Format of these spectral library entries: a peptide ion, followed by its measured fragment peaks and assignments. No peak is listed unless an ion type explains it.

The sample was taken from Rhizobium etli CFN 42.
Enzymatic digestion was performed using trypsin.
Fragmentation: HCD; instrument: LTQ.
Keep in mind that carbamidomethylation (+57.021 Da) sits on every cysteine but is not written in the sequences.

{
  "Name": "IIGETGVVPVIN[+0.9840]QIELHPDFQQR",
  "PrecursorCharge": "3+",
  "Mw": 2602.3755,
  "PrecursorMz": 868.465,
  "ms2": [[110.07, 1008, "immonium H"], [120.08, 1024, "immonium F"], [169.13, 1083, "int VP-CO"], [171.11, 1072, "int IG"], [175.12, 3003, "y1"], [197.13, 1511, "int VP"], [199.18, 6616, "a2"], [227.18, 2636, "b2"], [258.15, 1417, "int TGV"], [284.20, 1496, "b3"], [288.12, 935, "int GET"], [300.16, 1172, "int IGE"], [425.24, 1011, "int PVIN[+0.9840]"], [553.30, 964, "b6-H2O"], [578.31, 2362, "y4"], [790.39, 8896, "y6"], [819.92, 1302, "y13^2"], [917.98, 9999, "y15^2"], [927.45, 4504, "y7"], [967.51, 2854, "y16^2"], [1040.53, 2224, "y8"], [1045.56, 3010, "y18^2"], [1096.08, 972, "y19^2"], [1096.58, 1514, "y19^2+i"], [1169.57, 3178, "y9"], [1189.12, 1699, "y21^2"], [1282.66, 1771, "y10"], [1410.72, 944, "y11"], [1525.75, 1671, "y12"], [1834.95, 2047, "y15"]]
}
Confidence in the match: 0.90
Next best: IIGETGVVPVINQ[+0.9840]IELHPDFQQR (prob. 0.05)

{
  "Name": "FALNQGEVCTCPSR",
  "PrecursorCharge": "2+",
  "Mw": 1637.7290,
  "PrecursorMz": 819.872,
  "ms2": [[120.08, 1808, "immonium F"], [175.12, 1214, "y1"], [191.12, 2179, "a2"], [219.11, 4087, "b2"], [228.13, 875, "int LN"], [243.11, 1092, "int NQ"], [299.17, 341, "int ALN"], [332.20, 776, "b3"], [342.18, 443, "y3-NH3"], [356.19, 351, "int LNQ"], [359.20, 2778, "y3"], [446.24, 553, "b4"], [519.24, 1396, "y4"], [557.27, 405, "b5-NH3"], [574.30, 462, "b5"], [588.25, 548, "y10-H2O^2"], [614.29, 292, "b6-NH3"], [620.28, 1474, "y5"], [743.34, 289, "b7-NH3"], [780.31, 4772, "y6"], [879.38, 4331, "y7"], [1008.42, 1918, "y8"], [1047.44, 466, "y9-H2O"], [1065.45, 9999, "y9"], [1175.50, 531, "y10-H2O"], [1176.48, 1305, "y10-NH3"], [1193.51, 2893, "y10"], [1290.52, 717, "y11-NH3"], [1307.55, 3491, "y11"], [1403.61, 392, "y12-NH3"], [1420.63, 672, "y12"]]
}
Confidence in the match: 0.99

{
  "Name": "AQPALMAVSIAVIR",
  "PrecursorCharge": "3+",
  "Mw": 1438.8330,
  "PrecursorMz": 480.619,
  "ms2": [[141.10, 1258, "int PA-CO"], [157.13, 893, "int AL-CO"], [169.10, 3059, "int PA"], [173.13, 2020, "int SI-CO"], [175.12, 3342, "y1"], [183.08, 3147, "b2-NH3"], [183.11, 602, "int SI-H2O"], [185.13, 585, "int AL"], [200.10, 4563, "b2"], [201.12, 991, "int SI"], [271.18, 781, "y2-NH3"], [282.18, 3952, "int PAL"], [288.20, 1608, "y2"], [368.19, 822, "b4"], [387.27, 2854, "y3"], [458.31, 9486, "y4"], [484.26, 2414, "int PALMA"], [571.39, 3352, "y5"], [583.33, 922, "int PALMAV"], [612.32, 1030, "b6"], [658.43, 9999, "y6"], [683.36, 2622, "b7"], [757.49, 2389, "y7"], [828.53, 3630, "y8"], [959.57, 2479, "y9"], [1072.66, 1958, "y10"], [1143.69, 893, "y11"]]
}
Confidence in the match: 0.99

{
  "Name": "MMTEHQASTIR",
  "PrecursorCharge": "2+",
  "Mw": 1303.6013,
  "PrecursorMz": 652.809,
  "ms2": [[110.07, 2484, "immonium H"], [175.12, 4659, "y1"], [215.09, 611, "int MT-H2O"], [231.10, 824, "int TE"], [233.10, 588, "int MT"], [235.09, 5254, "a2"], [263.09, 3079, "b2"], [266.13, 1143, "int HQ"], [267.11, 818, "int EH"], [346.13, 947, "b3-H2O"], [364.14, 1810, "b3"], [368.16, 1177, "int TEH"], [389.25, 822, "y3"], [406.72, 6472, "y7^2"], [462.24, 1218, "y8-H2O^2"], [471.24, 1056, "y8^2"], [475.17, 672, "b4-H2O"], [476.28, 2686, "y4"], [512.76, 1052, "y9-H2O^2"], [513.26, 1133, "y9-H2O^2+i"], [521.77, 5129, "y9^2"], [547.32, 6624, "y5"], [578.28, 601, "y10-H2O^2"], [578.78, 752, "y10-H2O^2+i"], [587.29, 4079, "y10^2"], [602.24, 1670, "a5"], [630.24, 1604, "b5"], [643.80, 1771, "prec-H2O^2"], [644.30, 2187, "prec-NH3^2"], [658.35, 974, "y6-NH3"], [675.38, 9788, "y6"], [758.30, 1315, "b6"], [812.44, 9999, "y7"], [829.33, 588, "b7"], [941.48, 4772, "y8"], [999.40, 639, "b9-H2O"], [1025.50, 328, "y9-NH3"], [1042.53, 9976, "y9"], [1173.57, 2050, "y10"]]
}
Confidence in the match: 0.99